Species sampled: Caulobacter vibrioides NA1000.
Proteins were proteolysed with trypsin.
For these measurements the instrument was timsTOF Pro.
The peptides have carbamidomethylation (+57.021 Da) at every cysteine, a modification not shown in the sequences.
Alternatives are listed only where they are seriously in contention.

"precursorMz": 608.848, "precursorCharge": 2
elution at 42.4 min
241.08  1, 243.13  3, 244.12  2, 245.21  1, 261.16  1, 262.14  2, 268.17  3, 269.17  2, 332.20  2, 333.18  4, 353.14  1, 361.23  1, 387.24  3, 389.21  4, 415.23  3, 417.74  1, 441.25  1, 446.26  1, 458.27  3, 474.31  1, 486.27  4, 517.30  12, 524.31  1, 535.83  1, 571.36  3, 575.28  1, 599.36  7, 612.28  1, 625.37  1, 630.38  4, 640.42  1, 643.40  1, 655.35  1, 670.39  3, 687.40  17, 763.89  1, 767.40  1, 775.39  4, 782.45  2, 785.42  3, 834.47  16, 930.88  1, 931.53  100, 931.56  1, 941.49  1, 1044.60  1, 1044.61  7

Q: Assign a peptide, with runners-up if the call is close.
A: ATLPFGLALADK
Certainty: 99%

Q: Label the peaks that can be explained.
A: 262.14 -> y2 | 333.18 -> y3 | 446.26 -> y4 | 517.30 -> y5 | 630.38 -> y6 | 687.40 -> y7 | 834.47 -> y8 | 417.74 -> y8++ | 931.53 -> y9 | 1044.61 -> y10 | 268.17 -> b3-H2O | 415.23 -> internal LPFG | 486.27 -> internal PFGLA | 599.36 -> internal PFGLAL